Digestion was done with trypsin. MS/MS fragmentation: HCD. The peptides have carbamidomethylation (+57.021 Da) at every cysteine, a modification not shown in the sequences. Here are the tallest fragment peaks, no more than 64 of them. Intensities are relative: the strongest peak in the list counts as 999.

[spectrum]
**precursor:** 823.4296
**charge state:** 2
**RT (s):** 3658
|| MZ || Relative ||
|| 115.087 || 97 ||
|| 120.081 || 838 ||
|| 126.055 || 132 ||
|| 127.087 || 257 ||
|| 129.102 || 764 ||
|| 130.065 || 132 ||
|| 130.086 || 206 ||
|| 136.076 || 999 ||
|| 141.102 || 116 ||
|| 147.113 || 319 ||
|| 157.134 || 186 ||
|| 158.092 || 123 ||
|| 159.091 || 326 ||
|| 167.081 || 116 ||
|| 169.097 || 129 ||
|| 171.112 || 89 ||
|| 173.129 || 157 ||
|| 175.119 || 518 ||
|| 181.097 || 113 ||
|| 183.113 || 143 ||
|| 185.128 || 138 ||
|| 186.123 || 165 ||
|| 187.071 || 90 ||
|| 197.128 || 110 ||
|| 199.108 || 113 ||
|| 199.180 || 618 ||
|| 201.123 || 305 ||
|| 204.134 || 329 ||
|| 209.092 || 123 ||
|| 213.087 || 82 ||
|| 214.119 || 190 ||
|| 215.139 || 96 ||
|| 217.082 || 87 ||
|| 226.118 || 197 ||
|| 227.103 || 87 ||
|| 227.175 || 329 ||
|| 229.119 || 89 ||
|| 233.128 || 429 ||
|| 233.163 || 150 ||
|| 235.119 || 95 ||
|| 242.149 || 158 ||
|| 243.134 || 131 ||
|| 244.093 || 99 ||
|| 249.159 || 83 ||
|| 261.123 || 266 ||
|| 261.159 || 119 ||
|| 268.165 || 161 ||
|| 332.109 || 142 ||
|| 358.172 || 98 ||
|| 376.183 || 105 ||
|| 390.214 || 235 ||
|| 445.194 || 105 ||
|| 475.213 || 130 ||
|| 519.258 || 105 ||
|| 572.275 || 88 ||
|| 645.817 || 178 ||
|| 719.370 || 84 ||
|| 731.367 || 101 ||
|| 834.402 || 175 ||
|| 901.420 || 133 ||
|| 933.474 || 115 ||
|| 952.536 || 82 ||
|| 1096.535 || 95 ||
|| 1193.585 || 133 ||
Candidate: LLEPPYVDSIEWGK, confident
Chemical formula: C78H116N16O23
Calculated mass: 1644.8399 Da
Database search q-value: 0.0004
Observed mass: 1644.845 Da
Order taken from the database: S9-I10
Peak assignments:
y1: 147.113
y2: 204.134
y3: 390.214
y4: 519.258
y6: 719.370
y7: 834.402
y8: 933.474
y9: 1096.535
y10: 1193.585
y11^2: 645.817
b2: 227.175
y1-H2O: 129.102
y1-NH3: 130.086
y2-H2O: 186.123
a2: 199.180
int. DSIE: 445.194
int. PPYVD: 572.275
immonium Y: 136.076
immonium W: 159.091